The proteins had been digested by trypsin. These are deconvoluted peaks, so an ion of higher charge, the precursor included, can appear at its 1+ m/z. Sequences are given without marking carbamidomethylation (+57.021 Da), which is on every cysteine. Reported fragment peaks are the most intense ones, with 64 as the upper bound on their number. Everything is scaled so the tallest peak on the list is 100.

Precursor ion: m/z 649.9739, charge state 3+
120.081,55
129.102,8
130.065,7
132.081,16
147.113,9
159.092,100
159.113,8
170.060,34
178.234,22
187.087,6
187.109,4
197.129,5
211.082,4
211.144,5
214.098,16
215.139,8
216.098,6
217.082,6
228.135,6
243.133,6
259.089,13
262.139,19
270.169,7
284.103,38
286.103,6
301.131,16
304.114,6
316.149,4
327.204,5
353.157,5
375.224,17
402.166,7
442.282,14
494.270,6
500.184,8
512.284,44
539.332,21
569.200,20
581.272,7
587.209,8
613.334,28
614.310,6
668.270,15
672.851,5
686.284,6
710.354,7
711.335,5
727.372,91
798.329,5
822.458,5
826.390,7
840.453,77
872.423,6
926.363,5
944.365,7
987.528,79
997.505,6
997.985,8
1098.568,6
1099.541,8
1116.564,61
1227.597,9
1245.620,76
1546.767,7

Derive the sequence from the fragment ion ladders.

The precursor's neutral mass is 1946.900 Da, given m/z 649.9739 and charge 3+.

Stepping through the y ions from the C-terminus, beginning from water plus a proton (19.018):
y1 147.113: +128.095 = K
y2 262.139: +115.026 = D
y3 375.224: +113.085 = L/I
y4 512.284: +137.060 = H
y5 613.334: +101.050 = T
y6 727.372: +114.038 = N
y7 840.453: +113.081 = L/I
y8 987.528: +147.075 = F
y9 1116.564: +129.036 = E
y10 1245.620: +129.056 = E
y? 1546.767: +301.147 = unidentified residues
End of the y ladder to MH+: 401.14 = unidentified residues

So far the sequence reads (401.14 Da)(301.147 Da)EEFLNTHLDK, with masses in place of the unread parts. Leu and Ile weigh the same, so both are written L.

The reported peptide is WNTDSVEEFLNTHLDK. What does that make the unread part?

The gap of 401.14 is WNT, calculated 401.170.
The gap of 301.147 is DSV, calculated 301.127.
Calculated mass 1946.901 Da; observed 1946.900 Da.

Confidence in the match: 0.99
Fragment annotation: 147.113 (y1) | 262.139 (y2) | 375.224 (y3) | 512.284 (y4) | 613.334 (y5) | 727.372 (y6) | 840.453 (y7) | 987.528 (y8) | 494.270 (y8^2) | 1116.564 (y9) | 1245.620 (y10) | 672.851 (y11^2) | 1546.767 (y13) | 301.131 (b2) | 129.102 (y1-H2O) | 710.354 (y6-NH3) | 822.458 (y7-H2O) | 1098.568 (y9-H2O) | 1099.541 (y9-NH3) | 1227.597 (y10-H2O) | 614.310 (y10-H2O^2) | 872.423 (y15-H2O^2) | 284.103 (b2-NH3) | 500.184 (b4-NH3) | 587.209 (b5-NH3) | 686.284 (b6-NH3) | 944.365 (b8-NH3) | 159.113 (internal SV-CO) | 187.109 (internal SV) | 216.098 (internal NT) | 217.082 (internal TD) | 228.135 (internal LN) | 286.103 (internal TDS-H2O) | 304.114 (internal TDS) | 316.149 (internal SVE) | 353.157 (internal NTH) | 120.081 (imm F) | 159.092 (imm W)